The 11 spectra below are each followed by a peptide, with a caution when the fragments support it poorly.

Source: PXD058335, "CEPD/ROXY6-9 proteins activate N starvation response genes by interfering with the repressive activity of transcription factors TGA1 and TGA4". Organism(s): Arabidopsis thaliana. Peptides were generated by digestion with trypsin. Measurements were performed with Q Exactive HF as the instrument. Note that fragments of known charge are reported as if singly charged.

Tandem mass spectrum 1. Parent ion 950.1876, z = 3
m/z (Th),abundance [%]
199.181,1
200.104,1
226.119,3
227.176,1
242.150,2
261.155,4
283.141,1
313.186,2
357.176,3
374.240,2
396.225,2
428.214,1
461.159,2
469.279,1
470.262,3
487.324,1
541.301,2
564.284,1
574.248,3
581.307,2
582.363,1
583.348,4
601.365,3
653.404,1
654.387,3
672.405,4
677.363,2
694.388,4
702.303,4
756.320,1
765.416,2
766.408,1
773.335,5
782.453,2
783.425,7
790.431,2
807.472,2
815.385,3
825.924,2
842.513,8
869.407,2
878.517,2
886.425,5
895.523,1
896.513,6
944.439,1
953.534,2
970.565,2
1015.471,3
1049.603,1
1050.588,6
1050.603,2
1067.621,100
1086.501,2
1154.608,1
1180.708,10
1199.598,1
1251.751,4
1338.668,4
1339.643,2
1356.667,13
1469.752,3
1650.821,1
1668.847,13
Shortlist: {"LLN[+0.9840]QLAEIGNSSDLQALPQGLANLLNK": "uncertain, 60%", "LLNQ[+0.9840]LAEIGNSSDLQALPQGLANLLNK": "outside chance, 35%"}
The peaks do not settle the modification site.
Observed mass: 2847.541 Da
Labelled peaks (first sequence):
261.16  y(2)
374.24  y(3)
487.32  y(4)
601.37  y(5)
672.41  y(6)
842.51  y(8)
970.57  y(9)
1067.62  y(10)
1180.71  y(11)
1251.75  y(12)
227.18  b(2)
470.26  b(4)
583.35  b(5)
654.39  b(6)
783.43  b(7)
896.51  b(8)
953.53  b(9)
1154.61  b(11)
1356.67  b(13)
1469.75  b(14)
1668.85  b(16)
1050.59  y(10)-NH3
765.42  b(7)-H2O
766.41  b(7)-NH3
1338.67  b(13)-H2O
1339.64  b(13)-NH3
1650.82  b(16)-H2O
199.18  a(2)
200.10  int. QA
226.12  int. PQ
242.15  int. QL
283.14  int. PQG
313.19  int. QLA
357.18  int. LN[+0.9840]Q
396.23  int. LPQG
428.21  int. N[+0.9840]QLA
581.31  int. PQGLAN

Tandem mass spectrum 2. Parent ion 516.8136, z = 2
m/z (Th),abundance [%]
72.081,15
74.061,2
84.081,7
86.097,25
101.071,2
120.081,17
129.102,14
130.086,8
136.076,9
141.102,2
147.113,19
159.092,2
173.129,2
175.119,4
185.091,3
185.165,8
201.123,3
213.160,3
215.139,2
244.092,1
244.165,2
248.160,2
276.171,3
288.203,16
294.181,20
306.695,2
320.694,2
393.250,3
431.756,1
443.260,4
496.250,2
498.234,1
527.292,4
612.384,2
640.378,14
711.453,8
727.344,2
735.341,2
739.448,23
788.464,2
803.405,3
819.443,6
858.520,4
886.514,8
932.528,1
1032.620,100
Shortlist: {"[+27.9949]-RLQTIVFK": "uncertain, 50%", "RLQT[+27.9949]IVFK": "outside chance, 30%", "something else": "outside chance, 20%"}
The peaks do not settle the modification site.
Observed mass: 1031.613 Da
Labelled peaks (first sequence):
147.11  y(1)
294.18  y(2)
393.25  y(3)
527.29  b(4)
640.38  b(5)
320.69  b(5)²⁺
739.45  b(6)
886.51  b(7)
129.10  y(1)-H2O
130.09  y(1)-NH3
276.17  y(2)-H2O
612.38  a(5)
711.45  a(6)
858.52  a(7)
1032.62  prec
185.17  int. IV-CO
213.16  int. IV
215.14  int. TI
72.08  imm V
74.06  imm T
84.08  imm K-NH3
86.10  imm L/I
101.07  imm Q
120.08  imm F

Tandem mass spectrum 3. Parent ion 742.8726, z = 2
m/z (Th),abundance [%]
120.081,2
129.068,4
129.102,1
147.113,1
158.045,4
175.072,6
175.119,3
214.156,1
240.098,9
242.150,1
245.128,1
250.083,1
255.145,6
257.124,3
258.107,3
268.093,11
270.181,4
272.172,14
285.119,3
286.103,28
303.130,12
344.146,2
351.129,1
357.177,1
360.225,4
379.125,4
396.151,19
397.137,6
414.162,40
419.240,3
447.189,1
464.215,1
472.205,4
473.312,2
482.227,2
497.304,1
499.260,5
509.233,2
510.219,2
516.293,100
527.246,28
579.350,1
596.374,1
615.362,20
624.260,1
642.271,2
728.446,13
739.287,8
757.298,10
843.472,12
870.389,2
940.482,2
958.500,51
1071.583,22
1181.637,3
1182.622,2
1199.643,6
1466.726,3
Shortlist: {"[+27.9949]-EQQIDDLVPFPR": "probable, 85%", "something else": "outside chance, 15%"}
Modified residues: formylation on the N-terminus
Elemental formula: C66H101N17O22
Matched intensity: 86%
Observed mass: 1483.731 Da
Labelled peaks:
175.12  y(1)
272.17  y(2)
419.24  y(3)
516.29  y(4)
615.36  y(5)
728.45  y(6)
843.47  y(7)
958.50  y(8)
1071.58  y(9)
1199.64  y(10)
158.05  b(1)
286.10  b(2)
414.16  b(3)
527.25  b(4)
642.27  b(5)
757.30  b(6)
870.39  b(7)
255.15  y(2)-NH3
940.48  y(8)-H2O
1181.64  y(10)-H2O
1182.62  y(10)-NH3
268.09  b(2)-H2O
396.15  b(3)-H2O
397.14  b(3)-NH3
509.23  b(4)-H2O
510.22  b(4)-NH3
624.26  b(5)-H2O
739.29  b(6)-H2O
258.11  a(2)
214.16  int. QI-CO
242.15  int. QI
245.13  int. PF
257.12  int. QQ
344.15  int. IDD
357.18  int. QID
472.21  int. QIDD
120.08  imm F

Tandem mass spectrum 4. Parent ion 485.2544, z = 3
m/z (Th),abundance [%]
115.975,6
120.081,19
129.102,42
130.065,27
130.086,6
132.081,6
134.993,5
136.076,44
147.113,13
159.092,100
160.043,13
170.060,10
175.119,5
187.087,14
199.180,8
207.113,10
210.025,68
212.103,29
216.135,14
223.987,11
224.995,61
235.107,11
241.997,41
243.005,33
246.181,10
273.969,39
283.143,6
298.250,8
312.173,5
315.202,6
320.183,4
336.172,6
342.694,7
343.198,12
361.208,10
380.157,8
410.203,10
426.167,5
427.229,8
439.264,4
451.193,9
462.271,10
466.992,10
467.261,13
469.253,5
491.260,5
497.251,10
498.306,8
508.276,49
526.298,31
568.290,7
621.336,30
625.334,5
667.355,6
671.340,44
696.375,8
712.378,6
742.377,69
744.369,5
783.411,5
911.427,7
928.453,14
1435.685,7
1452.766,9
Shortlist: {"SKPNVWAYFS[+27.9949]VK": "probable, 90%"}
Modified residues: formylation on S10
Elemental formula: C70H100N16O18
Matched intensity: 54%
Observed mass: 1452.741 Da
Labelled peaks:
147.11  y(1)
246.18  y(2)
361.21  y(3)
508.28  y(4)
671.34  y(5)
336.17  y(5)²⁺
742.38  y(6)
928.45  y(7)
216.14  b(2)
427.23  b(4)
526.30  b(5)
712.38  b(6)
783.41  b(7)
129.10  y(1)-H2O
130.09  y(1)-NH3
343.20  y(3)-H2O
911.43  y(7)-NH3
410.20  b(4)-NH3
498.31  a(5)
207.11  int. AY-CO
212.10  int. PN
235.11  int. AY
426.17  int. YFS[+27.9949]
439.26  int. KPNV
497.25  int. PNVW
568.29  int. PNVWA
120.08  imm F
136.08  imm Y
159.09  imm W

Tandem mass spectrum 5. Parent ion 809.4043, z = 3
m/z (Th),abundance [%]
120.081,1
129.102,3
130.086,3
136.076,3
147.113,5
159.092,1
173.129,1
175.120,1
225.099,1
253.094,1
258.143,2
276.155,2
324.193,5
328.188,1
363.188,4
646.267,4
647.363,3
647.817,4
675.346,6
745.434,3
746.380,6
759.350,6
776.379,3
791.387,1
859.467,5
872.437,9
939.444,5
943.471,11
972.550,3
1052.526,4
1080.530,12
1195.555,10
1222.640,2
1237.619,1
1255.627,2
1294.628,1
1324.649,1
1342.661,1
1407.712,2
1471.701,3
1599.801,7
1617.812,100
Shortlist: {"LPVSYISQN[+0.9840]WPVQHVAASEDGK": "outside chance, 35%", "LPVSYISQ[+0.9840]NWPVQHVAASEDGK": "outside chance, 10%", "LPVSYISQNWPVQHVAASEDGK isolated at M+1": "outside chance, 10%", "RGGADVTVASVETQVGVDAC[+57.0215]HGIK": "outside chance, 10%", "something else": "outside chance, 35%"}
Observed mass: 2425.191 Da
Labelled peaks (first sequence):
147.11  y(1)
776.38  y(8)
1237.62  y(12)
129.10  y(1)-H2O
130.09  y(1)-NH3
759.35  y(8)-NH3
136.08  imm Y
159.09  imm W

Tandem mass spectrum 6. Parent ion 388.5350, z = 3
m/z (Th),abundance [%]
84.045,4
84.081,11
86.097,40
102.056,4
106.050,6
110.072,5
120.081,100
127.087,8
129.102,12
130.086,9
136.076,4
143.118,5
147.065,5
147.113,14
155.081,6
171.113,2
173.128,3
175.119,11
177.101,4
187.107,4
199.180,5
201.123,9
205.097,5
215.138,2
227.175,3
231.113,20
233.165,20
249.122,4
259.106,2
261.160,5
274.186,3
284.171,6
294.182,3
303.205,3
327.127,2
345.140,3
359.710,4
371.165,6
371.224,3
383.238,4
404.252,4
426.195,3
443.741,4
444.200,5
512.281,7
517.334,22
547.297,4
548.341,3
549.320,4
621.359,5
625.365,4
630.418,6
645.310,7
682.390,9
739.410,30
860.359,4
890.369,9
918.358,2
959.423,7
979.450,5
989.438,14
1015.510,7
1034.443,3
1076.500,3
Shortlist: {"EFFGGLEVHK isolated at M+1": "secure, 99%"}
Modified residues: none
Elemental formula: C55H79N13O15
Matched intensity: 53%
Observed mass: 1162.583 Da (M+1 peak)
Labelled peaks:
147.11  y(1)
284.17  y(2)
383.24  y(3)
512.28  y(4)
625.37  y(5)
682.39  y(6)
739.41  y(7)
443.74  y(8)²⁺
129.10  y(1)-H2O
130.09  y(1)-NH3
259.11  b(2)-H2O
102.06  a(1)
249.12  a(2)
143.12  int. GL-CO
171.11  int. GL
177.10  int. FG-CO
205.10  int. FG
84.05  imm E-H2O
84.08  imm K-NH3
86.10  imm L/I
110.07  imm H
120.08  imm F

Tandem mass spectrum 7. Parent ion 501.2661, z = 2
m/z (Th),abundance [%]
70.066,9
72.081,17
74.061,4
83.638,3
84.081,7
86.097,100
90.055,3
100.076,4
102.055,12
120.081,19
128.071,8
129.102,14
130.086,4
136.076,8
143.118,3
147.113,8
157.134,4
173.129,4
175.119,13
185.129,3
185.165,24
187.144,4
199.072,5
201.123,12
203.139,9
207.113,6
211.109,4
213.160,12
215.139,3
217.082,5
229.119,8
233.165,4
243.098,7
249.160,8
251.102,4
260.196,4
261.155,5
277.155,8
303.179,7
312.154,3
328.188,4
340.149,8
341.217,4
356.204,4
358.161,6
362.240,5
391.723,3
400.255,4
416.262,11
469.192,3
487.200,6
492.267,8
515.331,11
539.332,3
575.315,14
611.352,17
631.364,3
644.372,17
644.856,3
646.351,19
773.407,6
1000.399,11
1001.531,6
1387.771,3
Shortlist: {"[+27.9949]-LSEEVLQR": "favoured, 80%", "LS[+27.9949]EEVLQR": "outside chance, 10%"}
The peaks do not settle the modification site.
Observed mass: 1000.518 Da
Labelled peaks (first sequence):
175.12  y(1)
303.18  y(2)
416.26  y(3)
515.33  y(4)
644.37  y(5)
229.12  b(2)
358.16  b(3)
487.20  b(4)
211.11  b(2)-H2O
340.15  b(3)-H2O
469.19  b(4)-H2O
201.12  a(2)
1001.53  prec
185.17  int. VL-CO
199.07  int. SE-H2O
213.16  int. VL
217.08  int. SE
341.22  int. VLQ
72.08  imm V
86.10  imm L/I
102.06  imm E

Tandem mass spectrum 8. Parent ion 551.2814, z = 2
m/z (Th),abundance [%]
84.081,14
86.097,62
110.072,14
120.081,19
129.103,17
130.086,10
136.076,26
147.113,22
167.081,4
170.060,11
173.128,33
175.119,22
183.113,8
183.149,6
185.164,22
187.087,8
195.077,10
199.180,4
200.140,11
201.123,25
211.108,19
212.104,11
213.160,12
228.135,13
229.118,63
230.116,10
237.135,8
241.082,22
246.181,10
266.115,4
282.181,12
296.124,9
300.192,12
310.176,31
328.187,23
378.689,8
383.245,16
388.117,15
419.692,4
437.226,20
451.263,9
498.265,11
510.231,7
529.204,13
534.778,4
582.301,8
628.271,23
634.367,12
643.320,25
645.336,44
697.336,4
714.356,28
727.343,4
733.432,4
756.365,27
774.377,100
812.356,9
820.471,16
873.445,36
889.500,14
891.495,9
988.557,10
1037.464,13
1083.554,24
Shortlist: {"[+27.9949]-VTVEFDHVK": "favoured, 65%", "VT[+27.9949]VEFDHVK": "outside chance, 20%", "something else": "outside chance, 15%"}
The peaks do not settle the modification site.
Observed mass: 1100.548 Da
Labelled peaks (first sequence):
147.11  y(1)
246.18  y(2)
498.27  y(4)
645.34  y(5)
774.38  y(6)
873.45  y(7)
437.23  y(7)²⁺
229.12  b(2)
328.19  b(3)
129.10  y(1)-H2O
130.09  y(1)-NH3
756.37  y(6)-H2O
378.69  y(6)-H2O²⁺
211.11  b(2)-H2O
310.18  b(3)-H2O
419.69  b(7)-H2O²⁺
201.12  a(2)
300.19  a(3)
237.14  int. HV
529.20  int. EFDH
84.08  imm K-NH3
110.07  imm H
120.08  imm F

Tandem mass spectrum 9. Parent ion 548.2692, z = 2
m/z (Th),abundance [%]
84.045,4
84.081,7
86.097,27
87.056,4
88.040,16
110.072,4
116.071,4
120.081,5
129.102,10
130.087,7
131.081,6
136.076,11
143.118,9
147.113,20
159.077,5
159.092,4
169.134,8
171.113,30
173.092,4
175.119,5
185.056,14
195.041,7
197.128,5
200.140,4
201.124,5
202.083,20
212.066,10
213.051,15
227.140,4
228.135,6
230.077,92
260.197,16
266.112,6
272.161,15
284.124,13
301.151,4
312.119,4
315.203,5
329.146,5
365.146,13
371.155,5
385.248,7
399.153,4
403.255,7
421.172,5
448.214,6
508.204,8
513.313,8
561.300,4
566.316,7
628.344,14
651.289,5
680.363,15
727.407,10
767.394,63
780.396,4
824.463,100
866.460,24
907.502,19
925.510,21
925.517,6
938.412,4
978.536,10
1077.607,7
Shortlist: {"DNVSNYE[+14.0157]LK": "probable, 90%"}
Modified residues: methylation on E7
Elemental formula: C47H74N12O18
Matched intensity: 52%
Observed mass: 1094.524 Da
Labelled peaks:
147.11  y(1)
260.20  y(2)
403.26  y(3)
566.32  y(4)
680.36  y(5)
767.39  y(6)
866.46  y(7)
230.08  b(2)
329.15  b(3)
129.10  y(1)-H2O
130.09  y(1)-NH3
385.25  y(3)-H2O
212.07  b(2)-H2O
213.05  b(2)-NH3
312.12  b(3)-NH3
399.15  b(4)-NH3
88.04  a(1)
202.08  a(2)
301.15  a(3)
365.15  int. SNY
421.17  int. NYE[+14.0157]
508.20  int. SNYE[+14.0157]
84.08  imm K-NH3
86.10  imm L/I
87.06  imm N
136.08  imm Y

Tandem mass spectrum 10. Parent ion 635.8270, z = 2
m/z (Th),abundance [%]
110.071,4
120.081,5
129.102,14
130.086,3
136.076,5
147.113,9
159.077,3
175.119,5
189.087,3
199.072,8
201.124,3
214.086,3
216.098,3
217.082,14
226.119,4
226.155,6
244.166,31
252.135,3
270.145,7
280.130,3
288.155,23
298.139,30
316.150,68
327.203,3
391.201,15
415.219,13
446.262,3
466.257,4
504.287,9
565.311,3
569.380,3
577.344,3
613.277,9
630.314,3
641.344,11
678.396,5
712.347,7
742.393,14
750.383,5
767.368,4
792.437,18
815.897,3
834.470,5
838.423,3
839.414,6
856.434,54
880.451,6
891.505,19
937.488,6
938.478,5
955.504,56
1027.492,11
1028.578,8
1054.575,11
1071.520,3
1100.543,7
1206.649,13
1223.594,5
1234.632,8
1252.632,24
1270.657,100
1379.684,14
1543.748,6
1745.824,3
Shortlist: {"[+27.9949]-STVVNTHLM[+15.9949]PK": "favoured, 75%", "S[+27.9949]TVVNTHLM[+15.9949]PK": "outside chance, 10%", "ST[+27.9949]VVNTHLM[+15.9949]PK": "outside chance, 5%"}
The peaks do not settle the modification site.
Observed mass: 1269.639 Da
Labelled peaks (first sequence):
147.11  y(1)
244.17  y(2)
391.20  y(3)
504.29  y(4)
641.34  y(5)
742.39  y(6)
856.43  y(7)
955.50  y(8)
1054.58  y(9)
217.08  b(2)
316.15  b(3)
415.22  b(4)
630.31  b(6)
767.37  b(7)
880.45  b(8)
1027.49  b(9)
129.10  y(1)-H2O
130.09  y(1)-NH3
226.16  y(2)-H2O
327.20  y(3)-CH4SO
577.34  y(5)-CH4SO
678.40  y(6)-CH4SO
792.44  y(7)-CH4SO
838.42  y(7)-H2O
839.41  y(7)-NH3
891.51  y(8)-CH4SO
937.49  y(8)-H2O
938.48  y(8)-NH3
199.07  b(2)-H2O
298.14  b(3)-H2O
613.28  b(6)-NH3
189.09  a(2)
288.16  a(3)
201.12  int. TV
216.10  int. NT
110.07  imm H

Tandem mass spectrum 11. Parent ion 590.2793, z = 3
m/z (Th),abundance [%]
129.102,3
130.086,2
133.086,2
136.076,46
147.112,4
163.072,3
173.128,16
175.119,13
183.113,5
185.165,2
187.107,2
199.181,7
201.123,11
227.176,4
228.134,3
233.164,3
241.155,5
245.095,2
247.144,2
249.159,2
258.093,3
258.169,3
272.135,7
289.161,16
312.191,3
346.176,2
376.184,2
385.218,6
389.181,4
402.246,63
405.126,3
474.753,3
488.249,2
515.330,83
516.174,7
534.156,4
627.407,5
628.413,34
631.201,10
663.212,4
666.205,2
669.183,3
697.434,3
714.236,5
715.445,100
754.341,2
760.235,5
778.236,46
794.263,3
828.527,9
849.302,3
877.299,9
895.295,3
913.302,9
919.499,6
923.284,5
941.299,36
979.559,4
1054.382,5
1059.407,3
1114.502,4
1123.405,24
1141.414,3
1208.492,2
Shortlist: {"M[+15.9949]PC[+57.0215]T[+27.9949]EDYLSLILNR": "favoured, 80%", "[+27.9949]-M[+15.9949]PC[+57.0215]TEDYLSLILNR": "outside chance, 5%", "something else": "outside chance, 15%"}
The peaks do not settle the modification site.
Observed mass: 1767.816 Da
Labelled peaks (first sequence):
175.12  y(1)
289.16  y(2)
402.25  y(3)
515.33  y(4)
258.17  y(4)²⁺
628.41  y(5)
715.45  y(6)
828.53  y(7)
245.10  b(2)
405.13  b(3)
663.21  b(5)
778.24  b(6)
941.30  b(7)
1054.38  b(8)
1141.41  b(9)
272.14  y(2)-NH3
385.22  y(3)-NH3
697.43  y(6)-H2O
714.24  b(6)-CH4SO
877.30  b(7)-CH4SO
923.28  b(7)-H2O
1123.41  b(9)-H2O
913.30  a(7)
173.13  int. LS-CO
183.11  int. LS-H2O
199.18  int. LI-CO
201.12  int. LS
227.18  int. LI
228.13  int. LN
258.09  int. PC[+57.0215]
516.17  int. PC[+57.0215]T[+27.9949]E
631.20  int. PC[+57.0215]T[+27.9949]ED
794.26  int. PC[+57.0215]T[+27.9949]EDY
136.08  imm Y